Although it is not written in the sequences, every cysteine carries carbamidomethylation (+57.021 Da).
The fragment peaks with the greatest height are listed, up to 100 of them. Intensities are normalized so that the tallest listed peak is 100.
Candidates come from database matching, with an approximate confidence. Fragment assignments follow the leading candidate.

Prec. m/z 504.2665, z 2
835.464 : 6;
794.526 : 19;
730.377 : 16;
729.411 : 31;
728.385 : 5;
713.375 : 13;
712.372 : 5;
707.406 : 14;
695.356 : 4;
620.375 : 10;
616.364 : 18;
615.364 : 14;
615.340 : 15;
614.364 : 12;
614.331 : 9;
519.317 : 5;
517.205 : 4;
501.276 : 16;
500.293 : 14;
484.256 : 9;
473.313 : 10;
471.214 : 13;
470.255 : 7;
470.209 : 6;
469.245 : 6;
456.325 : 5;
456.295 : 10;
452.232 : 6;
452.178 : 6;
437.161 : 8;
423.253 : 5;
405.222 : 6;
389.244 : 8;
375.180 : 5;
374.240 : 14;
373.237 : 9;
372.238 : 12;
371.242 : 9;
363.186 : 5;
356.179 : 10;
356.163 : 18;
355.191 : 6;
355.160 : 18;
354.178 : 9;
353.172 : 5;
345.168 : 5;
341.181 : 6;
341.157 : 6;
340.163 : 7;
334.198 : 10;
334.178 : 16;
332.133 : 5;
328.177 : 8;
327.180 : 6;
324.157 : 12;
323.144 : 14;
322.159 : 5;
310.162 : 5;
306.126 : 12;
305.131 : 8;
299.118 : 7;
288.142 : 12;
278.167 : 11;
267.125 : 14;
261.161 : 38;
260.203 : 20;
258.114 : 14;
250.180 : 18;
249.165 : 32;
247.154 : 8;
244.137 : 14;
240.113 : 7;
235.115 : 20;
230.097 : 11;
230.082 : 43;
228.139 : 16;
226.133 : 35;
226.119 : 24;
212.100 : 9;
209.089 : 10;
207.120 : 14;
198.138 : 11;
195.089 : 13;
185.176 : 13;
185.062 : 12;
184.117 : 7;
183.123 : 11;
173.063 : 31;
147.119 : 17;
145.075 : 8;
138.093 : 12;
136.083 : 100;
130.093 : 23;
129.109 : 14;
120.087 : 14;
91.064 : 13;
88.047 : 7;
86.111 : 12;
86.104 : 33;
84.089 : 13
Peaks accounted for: [(261.161, "y2"), (374.240, "y3"), (473.313, "y4"), (517.205, "b6-H2O"), (620.375, "y5"), (707.406, "y6"), (835.464, "y8")]
What it could be:
- DGGASFVINK - very likely, 90%
Modified residues: none; Calculated mass: 1006.5084 Da; Bond coverage: 6 of 9; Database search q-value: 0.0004; Neutral mass: 1006.518 Da; Stretches of unproven order: D1-G2, G3-A4, N9-K10

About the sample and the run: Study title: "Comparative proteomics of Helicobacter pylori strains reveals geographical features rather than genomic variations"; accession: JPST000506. Recorded for this sample: organism: Helicobacter pylori. Protease used: trypsin.